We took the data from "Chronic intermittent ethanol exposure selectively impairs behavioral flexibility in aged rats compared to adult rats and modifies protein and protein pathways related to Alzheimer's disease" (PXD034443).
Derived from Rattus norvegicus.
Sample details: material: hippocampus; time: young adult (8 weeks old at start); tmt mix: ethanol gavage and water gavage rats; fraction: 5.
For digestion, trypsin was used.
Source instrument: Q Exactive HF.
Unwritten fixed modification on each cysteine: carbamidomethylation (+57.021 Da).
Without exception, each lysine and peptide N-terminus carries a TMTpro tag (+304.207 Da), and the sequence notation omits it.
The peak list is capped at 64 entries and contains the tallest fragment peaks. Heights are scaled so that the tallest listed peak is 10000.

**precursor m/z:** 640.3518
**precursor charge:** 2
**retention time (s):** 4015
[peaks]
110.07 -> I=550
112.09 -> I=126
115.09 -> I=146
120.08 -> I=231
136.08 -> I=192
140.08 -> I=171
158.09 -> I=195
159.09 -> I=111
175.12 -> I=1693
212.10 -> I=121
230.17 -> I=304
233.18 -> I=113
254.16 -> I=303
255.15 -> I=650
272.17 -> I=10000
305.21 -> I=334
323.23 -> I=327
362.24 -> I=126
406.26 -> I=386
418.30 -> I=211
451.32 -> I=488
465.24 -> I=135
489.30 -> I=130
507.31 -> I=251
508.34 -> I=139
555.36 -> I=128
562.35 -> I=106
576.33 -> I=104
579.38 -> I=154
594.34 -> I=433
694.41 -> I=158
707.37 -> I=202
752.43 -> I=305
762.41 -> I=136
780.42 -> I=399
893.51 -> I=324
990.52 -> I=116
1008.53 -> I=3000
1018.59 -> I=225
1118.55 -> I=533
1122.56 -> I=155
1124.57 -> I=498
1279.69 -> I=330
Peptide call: TTSWLDPR
Confidence in the match: fair, 65%
Other contenders: TTSWIDPR, speculative, 35%
These differ only by I and L, which have the same mass.
Peak labels (best match): y2+ 272.17; b6+ 1008.53; y1+ 175.12; y2-NH3+ 255.15; b3+ 594.34; b4+ 780.42; b1+ 406.26; intact tag 305.21; precursor+ 1279.69; b5+ 893.51; a4+ 752.43; y2-H2O+ 254.16; b2+ 507.31; y1-NH3+ 158.09; b4-H2O+ 762.41; b2-H2O+ 489.30; imm(R-NH3) 112.09; b6-H2O+ 990.52; imm(W) 159.09; b3-H2O+ 576.33